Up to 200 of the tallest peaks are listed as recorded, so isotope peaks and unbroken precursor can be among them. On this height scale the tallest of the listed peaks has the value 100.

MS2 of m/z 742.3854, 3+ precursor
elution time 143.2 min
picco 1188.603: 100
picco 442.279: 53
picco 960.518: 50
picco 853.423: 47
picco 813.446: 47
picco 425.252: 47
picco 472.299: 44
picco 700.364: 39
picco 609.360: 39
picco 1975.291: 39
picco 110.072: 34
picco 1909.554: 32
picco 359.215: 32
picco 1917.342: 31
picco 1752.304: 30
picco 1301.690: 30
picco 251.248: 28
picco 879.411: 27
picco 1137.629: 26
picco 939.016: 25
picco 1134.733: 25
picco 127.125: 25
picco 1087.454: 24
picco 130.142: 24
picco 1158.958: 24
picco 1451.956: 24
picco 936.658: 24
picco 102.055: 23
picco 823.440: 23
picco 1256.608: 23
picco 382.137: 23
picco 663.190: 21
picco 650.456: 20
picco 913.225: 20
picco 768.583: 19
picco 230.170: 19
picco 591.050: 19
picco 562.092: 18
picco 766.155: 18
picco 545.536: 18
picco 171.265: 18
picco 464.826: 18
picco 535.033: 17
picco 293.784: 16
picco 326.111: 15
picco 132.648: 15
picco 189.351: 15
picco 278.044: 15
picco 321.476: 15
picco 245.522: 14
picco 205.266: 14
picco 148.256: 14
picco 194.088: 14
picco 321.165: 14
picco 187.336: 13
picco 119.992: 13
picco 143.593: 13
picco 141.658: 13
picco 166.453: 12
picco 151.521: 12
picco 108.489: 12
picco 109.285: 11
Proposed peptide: [TMT6plex]-ELHEDAINNFIEEPGLR (confident)
Modified residues: a TMT 6/10/11-plex tag on the N-terminus | Intensity explained: 44% | Backbone bonds with an ion: 10 of 16 | Protein: Dynein heavy chain, axonemal (MGAL_10B063052, A0A8B6HBF9) | Taxon: Mytilus galloprovincialis | Precursor neutral mass: 2224.134 Da | Residues whose order the peaks leave open: E4-D5, P14-R17
Assigned peaks: 442.28 y4, 700.36 y6, 813.45 y7, 960.52 y8, 1188.60 y10, 1301.69 y11, 359.22 b1, 472.30 b2, 609.36 b3, 853.42 b5, 425.25 y4-NH3, 382.14 int(HED), 102.06 imm. E, 110.07 imm. H, 230.17 whole tag, 127.13 reporter ion, 130.14 reporter ion

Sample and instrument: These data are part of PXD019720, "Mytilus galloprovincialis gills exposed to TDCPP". Sample source (organism): Mytilus galloprovincialis. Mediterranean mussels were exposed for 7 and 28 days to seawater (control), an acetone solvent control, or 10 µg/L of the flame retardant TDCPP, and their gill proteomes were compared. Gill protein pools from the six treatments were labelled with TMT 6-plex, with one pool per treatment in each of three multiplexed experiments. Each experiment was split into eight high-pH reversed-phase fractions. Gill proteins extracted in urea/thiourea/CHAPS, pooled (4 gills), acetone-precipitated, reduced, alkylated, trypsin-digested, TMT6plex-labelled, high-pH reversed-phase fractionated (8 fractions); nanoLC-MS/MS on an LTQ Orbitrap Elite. Experimental condition: run type: fraction series; material: gills; mixed conditions: control, solvent control (acetone) and TDCPP 10 µg/L at 7 and 28 days; extract: high pH reversed-phase peptide fraction; fraction: fraction 2. The proteins were cleaved with trypsin. Instrument: LTQ Orbitrap Elite.